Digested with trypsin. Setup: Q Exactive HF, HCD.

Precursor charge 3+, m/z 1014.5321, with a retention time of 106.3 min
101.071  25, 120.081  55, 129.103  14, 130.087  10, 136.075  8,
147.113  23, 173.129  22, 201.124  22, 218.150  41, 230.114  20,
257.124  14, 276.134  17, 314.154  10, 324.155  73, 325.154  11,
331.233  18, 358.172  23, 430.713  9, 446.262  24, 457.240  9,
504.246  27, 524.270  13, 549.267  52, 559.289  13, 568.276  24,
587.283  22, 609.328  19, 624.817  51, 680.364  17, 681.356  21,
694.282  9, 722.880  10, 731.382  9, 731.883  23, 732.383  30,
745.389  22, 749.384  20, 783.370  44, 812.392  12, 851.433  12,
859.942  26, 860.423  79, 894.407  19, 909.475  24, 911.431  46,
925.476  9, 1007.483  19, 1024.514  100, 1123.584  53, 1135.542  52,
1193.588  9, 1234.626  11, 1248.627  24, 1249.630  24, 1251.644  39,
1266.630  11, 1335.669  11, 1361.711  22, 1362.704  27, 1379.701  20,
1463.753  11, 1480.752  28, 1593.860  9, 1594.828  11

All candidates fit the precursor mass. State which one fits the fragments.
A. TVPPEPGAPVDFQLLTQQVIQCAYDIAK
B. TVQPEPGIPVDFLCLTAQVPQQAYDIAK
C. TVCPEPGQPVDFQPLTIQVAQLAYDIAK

A; TVPPEPGAPVDFQLLTQQVIQCAYDIAK. Looking at matched b and y ions, we get 17 for A, 7 for B and 7 for C.

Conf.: 0.99
Ions assigned: y9 at 1024.514; int(PPE) at 324.155; immonium F at 120.081; y10 at 1123.584; int(PPEPGA) at 549.267; y8 at 911.431; y7 at 783.370; y2 at 218.150; y11 at 1251.644; y13 at 1480.752; y9-NH3 2+ at 504.246; immonium Q at 101.071; y16-NH3 2+ at 909.475; y4 at 446.262; int(TQQ) at 358.172; y1 at 147.113; int(PVDFQ) at 587.283; b2 at 201.124; a2 at 173.129; y12-H2O 2+ at 681.356; b8 at 749.384; y12 at 1379.701; int(TQ) at 230.114; y5 at 609.328; y8-NH3 at 894.407; y9-NH3 at 1007.483; y3 at 331.233; y6 at 680.364; int(FQ) at 276.134; y1-H2O at 129.103; int(QQ) at 257.124; b5 at 524.270; y11-NH3 at 1234.626; b13 at 1335.669; y1-NH3 at 130.087; b8-H2O at 731.382; int(TQQV) at 457.240; immonium Y at 136.075